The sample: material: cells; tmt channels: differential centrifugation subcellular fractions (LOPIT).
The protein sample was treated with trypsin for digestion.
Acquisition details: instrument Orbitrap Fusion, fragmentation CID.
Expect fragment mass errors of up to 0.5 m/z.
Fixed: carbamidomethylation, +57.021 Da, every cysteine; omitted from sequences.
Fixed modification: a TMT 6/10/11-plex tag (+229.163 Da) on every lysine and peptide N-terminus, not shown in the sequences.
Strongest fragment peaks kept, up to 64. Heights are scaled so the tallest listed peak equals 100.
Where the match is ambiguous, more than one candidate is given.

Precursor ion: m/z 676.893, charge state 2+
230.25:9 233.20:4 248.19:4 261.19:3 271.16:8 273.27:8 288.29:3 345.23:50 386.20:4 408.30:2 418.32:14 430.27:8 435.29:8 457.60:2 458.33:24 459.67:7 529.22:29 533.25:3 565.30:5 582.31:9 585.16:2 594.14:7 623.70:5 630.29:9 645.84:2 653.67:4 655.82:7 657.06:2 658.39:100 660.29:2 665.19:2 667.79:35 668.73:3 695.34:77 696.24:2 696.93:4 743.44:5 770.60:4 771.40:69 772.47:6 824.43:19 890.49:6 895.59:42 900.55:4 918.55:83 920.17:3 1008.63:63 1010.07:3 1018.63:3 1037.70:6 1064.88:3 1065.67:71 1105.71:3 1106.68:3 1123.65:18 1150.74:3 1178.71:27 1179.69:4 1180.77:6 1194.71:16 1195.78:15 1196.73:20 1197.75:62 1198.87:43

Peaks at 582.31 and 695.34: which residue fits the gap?
Here the gap is 113.03, a match for leucine or isoleucine (L/I) with its residue mass of 113.08.

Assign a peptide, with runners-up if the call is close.
DLAELFFIR (0.99)

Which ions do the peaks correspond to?
288.29 y2; 435.29 y3; 582.31 y4; 695.34 y5; 824.43 y6; 895.59 y7; 1008.63 y8; 345.23 b1; 458.33 b2; 529.22 b3; 658.39 b4; 771.40 b5; 918.55 b6; 1065.67 b7; 1178.71 b8; 271.16 y2-17; 418.32 y3-17; 565.30 y4-17; 900.55 b6-18; 430.27 a2; 743.44 a5; 1037.70 a7; 1150.74 a8; 667.79 prec-18^2; 696.24 y5 iso1; 772.47 b5 iso1; 1179.69 b8 iso1